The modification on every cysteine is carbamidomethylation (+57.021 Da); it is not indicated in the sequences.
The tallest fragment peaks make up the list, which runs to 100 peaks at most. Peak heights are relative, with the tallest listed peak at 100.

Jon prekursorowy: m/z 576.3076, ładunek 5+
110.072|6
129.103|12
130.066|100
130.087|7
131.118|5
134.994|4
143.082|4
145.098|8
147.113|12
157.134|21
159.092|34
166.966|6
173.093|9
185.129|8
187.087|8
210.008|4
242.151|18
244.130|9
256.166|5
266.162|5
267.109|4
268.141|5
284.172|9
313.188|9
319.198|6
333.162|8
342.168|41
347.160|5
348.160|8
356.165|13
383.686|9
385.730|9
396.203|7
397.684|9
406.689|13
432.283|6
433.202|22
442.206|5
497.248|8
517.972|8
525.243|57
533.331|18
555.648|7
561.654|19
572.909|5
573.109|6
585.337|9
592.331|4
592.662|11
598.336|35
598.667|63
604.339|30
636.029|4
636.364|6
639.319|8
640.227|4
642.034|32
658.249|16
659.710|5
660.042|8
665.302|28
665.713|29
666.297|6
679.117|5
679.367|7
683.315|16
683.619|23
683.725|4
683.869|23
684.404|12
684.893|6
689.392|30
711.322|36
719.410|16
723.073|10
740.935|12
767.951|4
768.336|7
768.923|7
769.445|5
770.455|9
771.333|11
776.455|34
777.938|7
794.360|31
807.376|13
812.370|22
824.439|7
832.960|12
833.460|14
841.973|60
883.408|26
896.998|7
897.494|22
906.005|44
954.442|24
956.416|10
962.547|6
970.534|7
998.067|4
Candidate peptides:
1) [-17.0265]-QRQEWTAAIQMAIRLQAEGKTSLHK - 99%
Calculated mass: 2876.5079 Da; Share of listed intensity explained: 58%; Neutral mass: 2876.502 Da; Stretches of unproven order: Q1-R2, I13-Q16, A17-E18, G19-K20, T21-L23
Peak assignments: 110.072: imm(H); 129.103: y1-H2O; 130.087: y1-NH3; 143.082: int. AA; 145.098: int. TA-CO; 147.113: y1; 157.134: int. AI-CO; 159.092: imm(W); 173.093: int. TA; 185.129: int. AI; 242.151: int. IQ; 244.130: int. TAA; 256.166: int. AAI; 266.162: y2-H2O; 268.141: b2; 284.172: y2; 313.188: int. AIQ; 347.160: b5-H2O²⁺; 356.165: b5²⁺; 385.730: y7²⁺; 396.203: b3; 397.684: b6-H2O²⁺; 406.689: b6²⁺; 433.202: b7-H2O²⁺; 442.206: b7²⁺; 497.248: a4; 517.972: y14³⁺; 525.243: b4; 561.654: y15³⁺; 572.909: precursor-NH3⁵⁺; 573.109: precursor-NH3⁵⁺ isotope; 585.337: y5; 604.339: y16³⁺; 642.034: y17³⁺; 665.713: y18³⁺; 689.392: y19³⁺; 711.322: b5; 723.073: y20³⁺; 740.935: y13²⁺; 770.455: y7; 776.455: y14²⁺; 794.360: b6-H2O; 812.370: b6; 833.460: y15-NH3²⁺; 841.973: y15²⁺; 883.408: b7; 896.998: y16-H2O²⁺; 897.494: y16-NH3²⁺; 906.005: y16²⁺; 954.442: b8; 962.547: y17²⁺; 970.534: y9; 998.067: y18²⁺

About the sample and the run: The sample derives from Homo sapiens. The digest was prepared with trypsin. Fragmentation by HCD.